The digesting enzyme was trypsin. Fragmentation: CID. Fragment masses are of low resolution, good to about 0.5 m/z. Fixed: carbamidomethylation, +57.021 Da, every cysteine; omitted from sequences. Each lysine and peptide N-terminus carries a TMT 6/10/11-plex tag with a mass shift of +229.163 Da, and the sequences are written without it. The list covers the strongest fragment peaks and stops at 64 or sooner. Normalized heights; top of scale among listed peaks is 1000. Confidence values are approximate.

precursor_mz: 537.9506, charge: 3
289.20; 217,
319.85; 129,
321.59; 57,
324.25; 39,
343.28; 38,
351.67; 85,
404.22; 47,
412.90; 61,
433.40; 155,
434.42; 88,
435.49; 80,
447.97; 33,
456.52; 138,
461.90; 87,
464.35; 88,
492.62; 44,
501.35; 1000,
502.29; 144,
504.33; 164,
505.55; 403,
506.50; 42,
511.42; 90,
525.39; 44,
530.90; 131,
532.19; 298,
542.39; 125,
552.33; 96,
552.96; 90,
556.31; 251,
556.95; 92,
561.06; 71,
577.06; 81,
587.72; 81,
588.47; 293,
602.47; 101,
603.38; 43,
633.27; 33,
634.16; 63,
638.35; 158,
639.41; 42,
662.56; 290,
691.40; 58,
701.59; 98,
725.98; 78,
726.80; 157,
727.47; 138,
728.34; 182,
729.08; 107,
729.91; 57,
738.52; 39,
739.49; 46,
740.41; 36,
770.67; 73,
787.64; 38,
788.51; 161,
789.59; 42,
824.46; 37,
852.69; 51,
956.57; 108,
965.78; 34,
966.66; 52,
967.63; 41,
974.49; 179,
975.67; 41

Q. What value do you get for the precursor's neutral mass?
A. The neutral mass is 1610.830 Da, from (m/z − 1.00728) × 3.

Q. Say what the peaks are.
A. {"y3": 289.20, "y4": 404.22, "y5": 501.35, "y6": 638.35, "y6 2+": 319.85, "y7": 824.46, "y7 2+": 412.90, "y8 2+": 456.52, "b4": 588.47, "b5": 701.59, "b6": 788.51, "b7": 974.49, "b8 2+": 556.31, "b10 2+": 662.56, "b7-H2O": 956.57, "y5 13C": 502.29, "y6 13C": 639.41, "b6 13C": 789.59, "b7 13C": 975.67}

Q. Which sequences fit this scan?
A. TVTGLSWHPDGGR 0.99